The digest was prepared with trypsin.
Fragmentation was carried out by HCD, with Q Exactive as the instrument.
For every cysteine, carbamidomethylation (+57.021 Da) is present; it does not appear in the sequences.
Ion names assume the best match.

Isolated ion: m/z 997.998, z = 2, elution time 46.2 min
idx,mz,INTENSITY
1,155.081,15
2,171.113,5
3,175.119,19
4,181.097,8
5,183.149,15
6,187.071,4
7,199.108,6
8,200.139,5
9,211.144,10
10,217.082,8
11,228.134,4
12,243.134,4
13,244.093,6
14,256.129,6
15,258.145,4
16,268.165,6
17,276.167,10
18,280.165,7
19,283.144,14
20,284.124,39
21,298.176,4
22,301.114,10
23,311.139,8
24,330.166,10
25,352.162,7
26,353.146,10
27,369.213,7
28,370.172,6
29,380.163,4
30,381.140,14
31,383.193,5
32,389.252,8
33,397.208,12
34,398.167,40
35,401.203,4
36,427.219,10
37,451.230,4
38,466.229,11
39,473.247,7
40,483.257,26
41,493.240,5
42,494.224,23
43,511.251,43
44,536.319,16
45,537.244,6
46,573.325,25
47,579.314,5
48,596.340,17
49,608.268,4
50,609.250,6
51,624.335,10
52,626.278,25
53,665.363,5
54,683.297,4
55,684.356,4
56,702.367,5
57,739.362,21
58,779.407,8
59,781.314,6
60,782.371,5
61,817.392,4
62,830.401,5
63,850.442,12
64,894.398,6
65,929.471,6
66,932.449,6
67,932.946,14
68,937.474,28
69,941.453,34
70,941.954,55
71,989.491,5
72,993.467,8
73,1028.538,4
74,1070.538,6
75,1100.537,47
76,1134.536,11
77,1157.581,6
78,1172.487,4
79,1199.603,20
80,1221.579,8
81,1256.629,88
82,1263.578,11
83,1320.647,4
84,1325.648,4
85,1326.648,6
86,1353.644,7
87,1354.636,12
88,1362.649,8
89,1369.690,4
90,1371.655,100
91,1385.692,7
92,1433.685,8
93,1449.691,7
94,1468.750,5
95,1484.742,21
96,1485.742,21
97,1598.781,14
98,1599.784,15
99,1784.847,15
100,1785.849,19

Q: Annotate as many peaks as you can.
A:
175.119	y1 +R
276.167	y2 +T
389.252	y3 +L
536.319	y4 +F
665.363	y5 +E
779.407	y6 +N
850.442	y7 +A
937.474	y8 +S
1100.537	y9 +Y
1199.603	y10 +V
1256.629	y11 +G
1371.655	y12 +N[Deamidated]
1484.742	y13 +L
1598.781	y14 +N
1784.847	y16 +GE
941.453	y17²⁺ +P
211.144	b2 +IP
268.165	b3 +G
397.208	b4 +E
511.251	b5 +N
624.335	b6 +L
739.362	b7 +N[Deamidated]
1353.644	y12-H2O
1354.636	y12-NH3
932.449	y17-H2O²⁺
932.946	y17-NH3²⁺
493.240	b5-H2O
494.224	b5-NH3
183.149	a2
369.213	a4
483.257	a5
596.340	a6
989.491	precursor-NH3²⁺
155.081	int(PG)
187.071	int(GE)
200.139	int(NL-CO)
228.134	int(NL)
244.093	int(EN)
284.124	int(PGE)
301.114	int(GEN)
398.167	int(PGEN)
626.278	int(PGENLN[Deamidated])
941.954	y17²⁺ isotope
1485.742	y13 isotope
1599.784	y14 isotope
1785.849	y16 isotope

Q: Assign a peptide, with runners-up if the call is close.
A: IPGENLN[Deamidated]GVYSANEFLTR (confident, 99%)

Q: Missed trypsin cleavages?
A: Missed sites: 0.

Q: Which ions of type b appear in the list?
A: b2, b3, b4, b5, b6 and b7.

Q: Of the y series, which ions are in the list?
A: y1, y2, y3, y4, y5, y6, y7, y8, y9, y10, y11, y12, y13, y14, y16 and y17.